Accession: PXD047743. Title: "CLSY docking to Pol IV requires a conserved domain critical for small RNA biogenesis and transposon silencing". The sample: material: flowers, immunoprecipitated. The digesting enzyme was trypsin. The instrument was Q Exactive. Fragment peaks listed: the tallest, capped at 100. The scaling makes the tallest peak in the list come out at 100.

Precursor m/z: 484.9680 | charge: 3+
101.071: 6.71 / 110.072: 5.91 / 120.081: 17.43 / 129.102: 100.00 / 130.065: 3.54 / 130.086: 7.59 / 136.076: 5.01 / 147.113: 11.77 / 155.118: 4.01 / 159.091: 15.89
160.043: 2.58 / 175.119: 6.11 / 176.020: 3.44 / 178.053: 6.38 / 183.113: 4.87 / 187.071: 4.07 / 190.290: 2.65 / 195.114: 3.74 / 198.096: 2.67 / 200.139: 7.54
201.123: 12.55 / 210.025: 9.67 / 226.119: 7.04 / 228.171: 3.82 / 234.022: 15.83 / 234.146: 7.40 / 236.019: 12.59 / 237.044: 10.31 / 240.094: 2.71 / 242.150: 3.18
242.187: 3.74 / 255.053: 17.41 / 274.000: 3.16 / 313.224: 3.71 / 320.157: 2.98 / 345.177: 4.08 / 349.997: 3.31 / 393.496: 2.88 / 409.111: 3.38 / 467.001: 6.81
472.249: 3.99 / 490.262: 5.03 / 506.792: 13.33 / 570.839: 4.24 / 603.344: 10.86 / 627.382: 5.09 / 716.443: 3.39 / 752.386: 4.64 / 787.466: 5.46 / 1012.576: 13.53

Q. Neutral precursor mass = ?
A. Using (m/z − 1.00728) × 3, the mass is 1451.882 Da.

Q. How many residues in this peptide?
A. 13 residues.

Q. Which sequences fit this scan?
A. AKIKPQALLQQSK
Chance of being right: 0.99
Alternatives: -

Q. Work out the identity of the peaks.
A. [(129.102, "y1-H2O"), (1012.576, "y9"), (506.792, "y9++"), (147.113, "y1"), (603.344, "y5"), (130.086, "y1-NH3"), (200.139, "b2"), (234.146, "y2"), (101.071, "Q immonium"), (787.466, "y7"), (627.382, "y11++"), (490.262, "y4"), (183.113, "b2-NH3"), (570.839, "y10++"), (345.177, "y3-NH3"), (472.249, "y4-H2O"), (313.224, "b3")]

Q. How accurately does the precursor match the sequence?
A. Calculation gives m/z 484.9681, hence an error of -0.2 ppm.